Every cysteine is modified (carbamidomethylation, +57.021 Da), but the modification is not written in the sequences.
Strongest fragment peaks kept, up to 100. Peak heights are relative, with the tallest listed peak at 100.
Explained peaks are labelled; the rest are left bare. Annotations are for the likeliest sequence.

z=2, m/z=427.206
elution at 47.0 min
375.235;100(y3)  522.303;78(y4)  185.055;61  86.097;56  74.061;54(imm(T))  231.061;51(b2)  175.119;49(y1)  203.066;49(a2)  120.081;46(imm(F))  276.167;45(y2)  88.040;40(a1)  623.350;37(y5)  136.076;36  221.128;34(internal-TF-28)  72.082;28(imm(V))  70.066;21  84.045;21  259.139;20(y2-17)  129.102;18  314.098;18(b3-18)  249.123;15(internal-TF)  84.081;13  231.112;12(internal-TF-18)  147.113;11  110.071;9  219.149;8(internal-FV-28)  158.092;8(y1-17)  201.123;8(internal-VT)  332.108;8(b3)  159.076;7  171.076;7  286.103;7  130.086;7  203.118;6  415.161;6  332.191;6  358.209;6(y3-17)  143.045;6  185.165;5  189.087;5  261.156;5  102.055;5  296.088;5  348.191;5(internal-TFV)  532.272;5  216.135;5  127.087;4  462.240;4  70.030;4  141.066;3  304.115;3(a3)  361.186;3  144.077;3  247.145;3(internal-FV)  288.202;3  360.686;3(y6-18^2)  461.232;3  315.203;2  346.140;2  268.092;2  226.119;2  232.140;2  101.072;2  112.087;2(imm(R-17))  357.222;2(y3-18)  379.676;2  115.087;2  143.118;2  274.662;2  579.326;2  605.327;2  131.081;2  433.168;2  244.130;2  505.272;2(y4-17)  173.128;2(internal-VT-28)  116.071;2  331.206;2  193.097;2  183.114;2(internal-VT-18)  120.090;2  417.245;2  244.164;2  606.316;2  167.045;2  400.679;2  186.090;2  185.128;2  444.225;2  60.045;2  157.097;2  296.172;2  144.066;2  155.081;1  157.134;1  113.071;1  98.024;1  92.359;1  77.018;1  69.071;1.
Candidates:
#1 DDTFVTR (confident)
Modifications: none | Formula: C36H56N10O14 | Monoisotopic mass: 852.3977 Da | Matched intensity: 63% | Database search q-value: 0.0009 | Protein match: Puromycin-sensitive aminopeptidase (GLYMA_08G015900, A0A0R0IPA5) | Location: 253-259 | Organism: Glycine max | Precursor neutral mass: 852.397 Da

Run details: The sample material stems from Glycine max. Experimental condition: material: leaf; setting: growth chamber, vermiculite; time: 28 days after planting. Protease: trypsin. Note that the instrument was Q Exactive HF.